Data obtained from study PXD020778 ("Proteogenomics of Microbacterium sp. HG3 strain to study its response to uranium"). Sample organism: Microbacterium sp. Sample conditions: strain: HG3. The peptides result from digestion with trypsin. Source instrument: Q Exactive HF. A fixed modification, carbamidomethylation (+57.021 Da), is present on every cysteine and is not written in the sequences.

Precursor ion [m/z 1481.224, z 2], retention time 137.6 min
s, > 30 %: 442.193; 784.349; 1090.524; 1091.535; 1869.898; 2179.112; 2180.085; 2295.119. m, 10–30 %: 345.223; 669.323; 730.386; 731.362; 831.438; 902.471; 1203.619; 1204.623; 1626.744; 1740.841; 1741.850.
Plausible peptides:
* GVADPTGADPLVEYEMLLGMATGQAEAVR, fairly confident
Modifications: none
Calculated monoisotopic mass: 2960.4260 Da
Intensity explained: 40%
Cleavages seen: 7 of 28
Precursor neutral mass: 2960.433 Da
Assignments: 345.223 -> y3, 442.193 -> int. PTGAD, 669.323 -> b8, 730.386 -> y7, 731.362 -> int. PLVEYE, 784.349 -> b9, 831.438 -> y8, 902.471 -> y9, 1203.619 -> y12, 1204.623 -> y12 M+1